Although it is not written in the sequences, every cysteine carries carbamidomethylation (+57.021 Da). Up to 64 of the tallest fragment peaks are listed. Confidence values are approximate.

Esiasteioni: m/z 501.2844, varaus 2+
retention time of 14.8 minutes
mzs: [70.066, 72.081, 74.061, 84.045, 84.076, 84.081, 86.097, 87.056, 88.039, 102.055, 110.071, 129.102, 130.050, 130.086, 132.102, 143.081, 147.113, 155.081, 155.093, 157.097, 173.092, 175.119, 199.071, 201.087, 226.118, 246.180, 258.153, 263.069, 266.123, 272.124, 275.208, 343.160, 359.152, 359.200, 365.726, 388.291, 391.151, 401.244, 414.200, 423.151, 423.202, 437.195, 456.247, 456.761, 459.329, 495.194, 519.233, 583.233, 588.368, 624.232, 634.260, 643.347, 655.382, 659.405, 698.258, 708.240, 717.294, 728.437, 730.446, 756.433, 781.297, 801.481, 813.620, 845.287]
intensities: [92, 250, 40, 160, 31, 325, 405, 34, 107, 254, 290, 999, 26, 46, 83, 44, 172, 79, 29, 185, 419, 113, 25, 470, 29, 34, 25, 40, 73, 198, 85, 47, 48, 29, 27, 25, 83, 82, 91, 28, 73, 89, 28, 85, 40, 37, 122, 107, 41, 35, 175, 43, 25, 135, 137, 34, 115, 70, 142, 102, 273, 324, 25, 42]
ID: AEAAAEALKK - near certain, 99%
Modifications: none | Precursor mass error: -1.1 ppm | Bonds covered: 8 of 9 | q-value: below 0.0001 | Order taken from the database: A1-E2
What each peak is: 84.045 [imm E-18], 84.081 [imm K-17], 86.097 [imm L/I], 102.055 [imm E], 129.102 [y1-18], 130.086 [y1-17], 147.113 [y1], 173.092 [a2], 201.087 [b2], 272.124 [b3], 275.208 [y2], 343.160 [b4], 365.726 [y7^2], 388.291 [y3], 401.244 [y8^2], 414.200 [b5], 456.761 [y9-18^2], 459.329 [y4], 588.368 [y5], 659.405 [y6], 730.446 [y7], 801.481 [y8]

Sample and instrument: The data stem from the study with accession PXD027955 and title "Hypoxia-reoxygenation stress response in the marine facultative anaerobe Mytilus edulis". Origin (species): Mytilus edulis. The study tests how isolated mitochondria of the blue mussel respond to acute hypoxia-reoxygenation stress (10 min anoxia then 15 min reoxygenation) compared with normoxic controls. Enriched mitochondrial phosphoproteins were analysed by label-free LC-MS/MS in five biological replicates per condition. Experimental condition: material: digestive gland mitochondria; extract: phosphoprotein enrichment; treatment: normoxic control. Proteins were subjected to digestion with trypsin. MS used: Q Exactive.